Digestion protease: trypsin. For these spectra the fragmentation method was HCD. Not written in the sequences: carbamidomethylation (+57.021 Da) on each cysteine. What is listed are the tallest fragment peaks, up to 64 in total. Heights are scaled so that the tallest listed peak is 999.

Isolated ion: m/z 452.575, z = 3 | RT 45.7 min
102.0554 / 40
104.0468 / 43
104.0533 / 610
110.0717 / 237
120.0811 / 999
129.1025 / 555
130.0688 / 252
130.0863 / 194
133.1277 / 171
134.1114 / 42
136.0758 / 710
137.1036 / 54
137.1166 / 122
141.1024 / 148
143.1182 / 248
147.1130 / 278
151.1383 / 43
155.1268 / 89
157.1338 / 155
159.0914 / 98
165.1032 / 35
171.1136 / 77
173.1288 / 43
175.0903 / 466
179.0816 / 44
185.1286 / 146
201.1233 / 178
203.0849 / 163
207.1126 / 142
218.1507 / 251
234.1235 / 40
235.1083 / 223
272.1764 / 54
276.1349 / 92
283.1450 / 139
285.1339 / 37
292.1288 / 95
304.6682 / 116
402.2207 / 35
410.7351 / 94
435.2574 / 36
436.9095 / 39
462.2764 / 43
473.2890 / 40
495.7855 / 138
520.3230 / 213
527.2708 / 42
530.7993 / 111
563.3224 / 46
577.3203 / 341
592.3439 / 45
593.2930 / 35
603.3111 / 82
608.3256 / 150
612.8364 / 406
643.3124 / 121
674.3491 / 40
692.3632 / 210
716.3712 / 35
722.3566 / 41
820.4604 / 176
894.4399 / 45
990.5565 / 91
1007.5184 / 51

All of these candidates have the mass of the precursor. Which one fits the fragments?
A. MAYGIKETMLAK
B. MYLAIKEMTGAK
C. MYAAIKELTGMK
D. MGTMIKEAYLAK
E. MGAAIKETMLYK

A; MAYGIKETMLAK. Count the b and y ions that match: 13 for A, 3 for B, 4 for C, 3 for D and 2 for E.

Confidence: firm, 99%
Annotation:
imm. E 102.0554
imm. M 104.0533
y1-18 129.1025
y1-17 130.0863
imm. Y 136.0758
int GI-28 143.1182
y1 147.1130
int LA-28 157.1338
int GI 171.1136
a2 175.0903
int LA 185.1286
y2-17 201.1233
b2 203.0849
int AY-28 207.1126
y2 218.1507
int AY 235.1083
int AYG 292.1288
y7-17(2+) 402.2207
y7(2+) 410.7351
y4 462.2764
y9(2+) 495.7855
y5 563.3224
y10(2+) 577.3203
y11(2+) 612.8364
y6-18 674.3491
y6 692.3632
y7 820.4604
b8 894.4399
y9 990.5565